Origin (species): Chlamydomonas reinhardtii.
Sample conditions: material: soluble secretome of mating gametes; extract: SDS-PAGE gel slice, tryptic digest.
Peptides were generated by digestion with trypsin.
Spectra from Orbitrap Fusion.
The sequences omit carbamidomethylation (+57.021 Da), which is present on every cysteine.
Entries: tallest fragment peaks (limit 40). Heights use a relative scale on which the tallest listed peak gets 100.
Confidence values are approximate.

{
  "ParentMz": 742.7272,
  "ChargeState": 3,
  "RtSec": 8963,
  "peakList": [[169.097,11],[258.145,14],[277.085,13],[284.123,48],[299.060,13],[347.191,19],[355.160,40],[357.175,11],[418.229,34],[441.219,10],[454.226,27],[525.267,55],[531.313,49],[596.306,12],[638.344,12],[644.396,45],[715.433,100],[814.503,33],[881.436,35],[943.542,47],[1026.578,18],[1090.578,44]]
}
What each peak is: y3 +AEK (347.191); y4 +A (418.229); y5 +L (531.313); y6 +I (644.396); y7 +A (715.433); y8 +V (814.503); y9 +E (943.542); y10 +M(+15.99) (1090.578); b7 (596.306); y2-H2O (258.145); y10-CH4SO (1026.578); int. AP (169.097); int. M(+15.99)E (277.085); int. PAD (284.123); int. APAD (355.160); int. LNE (357.175); int. PADAV (454.226); int. PADAVA (525.267)
Leading candidate: AAPADAVALNELM(+15.99)EVAILAAEK
ID confidence: probable
Modified residues: oxidation on M13; Elemental formula: C97H164N24O33S; Precursor mass error: -0.7 ppm; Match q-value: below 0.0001; Observed mass: 2225.160 Da; Residues whose order the peaks leave open: A1-V7, A8-L12, A20-K22